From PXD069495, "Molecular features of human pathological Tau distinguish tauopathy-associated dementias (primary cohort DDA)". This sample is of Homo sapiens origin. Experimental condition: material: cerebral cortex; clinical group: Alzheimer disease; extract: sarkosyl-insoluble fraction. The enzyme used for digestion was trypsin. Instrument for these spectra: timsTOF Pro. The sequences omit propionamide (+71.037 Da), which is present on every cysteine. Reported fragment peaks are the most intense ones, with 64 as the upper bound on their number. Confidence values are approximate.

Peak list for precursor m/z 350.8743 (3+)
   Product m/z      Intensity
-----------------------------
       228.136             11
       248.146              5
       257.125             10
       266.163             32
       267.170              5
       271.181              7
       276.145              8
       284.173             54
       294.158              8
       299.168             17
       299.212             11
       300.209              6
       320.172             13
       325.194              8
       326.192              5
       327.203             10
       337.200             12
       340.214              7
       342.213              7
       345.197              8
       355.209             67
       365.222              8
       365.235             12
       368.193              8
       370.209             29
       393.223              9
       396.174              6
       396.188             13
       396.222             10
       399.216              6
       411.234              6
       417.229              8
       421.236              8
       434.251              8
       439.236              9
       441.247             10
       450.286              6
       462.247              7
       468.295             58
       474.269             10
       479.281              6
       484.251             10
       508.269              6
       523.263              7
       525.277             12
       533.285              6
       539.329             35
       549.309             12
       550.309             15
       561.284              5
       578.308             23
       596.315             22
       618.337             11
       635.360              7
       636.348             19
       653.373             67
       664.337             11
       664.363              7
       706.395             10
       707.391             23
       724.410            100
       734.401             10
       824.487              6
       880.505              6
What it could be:
  VAGVANALAHK, almost certain
PTMs: none
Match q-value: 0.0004
Specificity: one end was not made by the enzyme
Order not fixed by the main ion series: V1-A2, H10-K11
Peak labels: 228.136 b3; 257.125 int. ANA; 266.163 y2-H2O; 284.173 y2; 327.203 b4; 337.200 y3-H2O; 345.197 p-NH3+++; 355.209 y3; 370.209 int. ANAL; 393.223 int. ALAH; 450.286 y4-H2O; 468.295 y4; 539.329 y5; 636.348 y6-NH3; 653.373 y6; 707.391 y7-NH3; 724.410 y7; 880.505 y9